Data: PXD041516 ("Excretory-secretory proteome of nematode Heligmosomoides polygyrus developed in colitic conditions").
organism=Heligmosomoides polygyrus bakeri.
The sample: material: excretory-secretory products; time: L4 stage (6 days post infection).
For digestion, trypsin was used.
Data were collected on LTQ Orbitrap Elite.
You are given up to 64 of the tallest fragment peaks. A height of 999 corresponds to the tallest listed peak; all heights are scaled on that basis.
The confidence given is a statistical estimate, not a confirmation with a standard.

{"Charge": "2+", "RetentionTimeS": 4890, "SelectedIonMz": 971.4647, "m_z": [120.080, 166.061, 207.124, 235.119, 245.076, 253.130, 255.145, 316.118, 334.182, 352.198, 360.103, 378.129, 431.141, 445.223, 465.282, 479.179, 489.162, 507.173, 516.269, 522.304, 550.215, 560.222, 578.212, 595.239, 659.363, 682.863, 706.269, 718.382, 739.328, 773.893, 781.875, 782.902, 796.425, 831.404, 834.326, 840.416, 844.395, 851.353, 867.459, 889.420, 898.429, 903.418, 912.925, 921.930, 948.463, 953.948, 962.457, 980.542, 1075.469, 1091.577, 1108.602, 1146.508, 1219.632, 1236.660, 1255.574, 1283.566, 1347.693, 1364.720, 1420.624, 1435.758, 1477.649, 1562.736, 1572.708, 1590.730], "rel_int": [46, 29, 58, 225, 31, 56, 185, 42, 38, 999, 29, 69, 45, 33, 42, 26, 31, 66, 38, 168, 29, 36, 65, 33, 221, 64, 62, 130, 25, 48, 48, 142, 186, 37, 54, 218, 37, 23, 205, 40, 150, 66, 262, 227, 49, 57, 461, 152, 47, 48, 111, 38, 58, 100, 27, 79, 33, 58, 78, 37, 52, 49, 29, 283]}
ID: FN(+0.98)DEAQQQLAHHGLPHV
P(correct): 98%
Chemical formula: C85H124N26O27; Monoisotopic mass: 1940.9129 Da; Error: +1.0 ppm; Bonds covered: 15 of 16; Precursor neutral mass: 1940.915 Da
Explained peaks: 352.198 -> y3, 962.457 -> precursor-H2O(2+), 1590.730 -> b14, 912.925 -> b16(2+), 235.119 -> PH internal, 659.363 -> y6, 840.416 -> y15(2+), 867.459 -> y8, 796.425 -> y7, 255.145 -> y2, 522.304 -> y5, 980.542 -> y9, 782.902 -> y14(2+), 718.382 -> y13(2+), 1108.602 -> y10, 1236.660 -> y11, 1283.566 -> b11, 1420.624 -> b12, 378.129 -> b3, 507.173 -> b4, 578.212 -> b5, 682.863 -> y12(2+), 706.269 -> b6, 207.124 -> PH-CO internal, 1219.632 -> y11-NH3, 1364.720 -> y12, 834.326 -> b7, 1477.649 -> b13, 1562.736 -> a14, 773.893 -> y14-H2O(2+), 1091.577 -> y10-NH3, 1075.469 -> b9, 120.080 -> imm(F), 431.141 -> N(+0.98)DEA internal, 465.282 -> y4, 889.420 -> y16-NH3(2+), 1146.508 -> b10, 844.395 -> b15(2+), 831.404 -> y15-H2O(2+), 1435.758 -> y13, 1347.693 -> y12-NH3, 489.162 -> b4-H2O, 245.076 -> DE internal, 550.215 -> a5, 360.103 -> N(+0.98)DE internal, 1572.708 -> b14-H2O, 1255.574 -> a11, 479.179 -> a4, 739.328 -> b13(2+)